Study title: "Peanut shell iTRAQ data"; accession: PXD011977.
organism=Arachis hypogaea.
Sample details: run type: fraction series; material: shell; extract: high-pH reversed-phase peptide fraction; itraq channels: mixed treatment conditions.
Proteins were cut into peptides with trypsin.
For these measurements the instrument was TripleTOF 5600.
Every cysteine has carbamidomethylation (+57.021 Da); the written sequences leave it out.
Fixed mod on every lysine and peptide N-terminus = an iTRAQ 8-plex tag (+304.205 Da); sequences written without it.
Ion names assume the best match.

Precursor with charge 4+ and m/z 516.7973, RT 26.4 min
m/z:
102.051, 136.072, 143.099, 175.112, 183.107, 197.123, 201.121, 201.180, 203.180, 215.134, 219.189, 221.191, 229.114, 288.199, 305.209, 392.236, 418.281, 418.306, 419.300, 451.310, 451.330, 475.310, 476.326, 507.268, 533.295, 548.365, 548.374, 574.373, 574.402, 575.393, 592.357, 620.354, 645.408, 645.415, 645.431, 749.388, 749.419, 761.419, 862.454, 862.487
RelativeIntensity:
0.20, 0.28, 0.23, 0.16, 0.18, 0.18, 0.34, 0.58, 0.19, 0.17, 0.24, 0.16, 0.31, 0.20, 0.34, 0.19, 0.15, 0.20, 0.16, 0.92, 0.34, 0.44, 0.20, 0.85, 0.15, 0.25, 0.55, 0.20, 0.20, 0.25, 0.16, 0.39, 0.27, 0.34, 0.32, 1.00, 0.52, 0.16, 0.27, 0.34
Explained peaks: {"451.310": "y1", "507.268": "b2", "548.374": "y2", "592.357": "a3", "620.354": "b3", "645.431": "y3", "749.388": "b4", "862.487": "b5"}
Best hit: SDLEIVEVTEPPK
Estimated confidence: 99%
Theoretical neutral mass: 2063.1612 Da
Share of listed intensity explained: 36%
Residues whose order the peaks leave open: S1-D2, V6-E10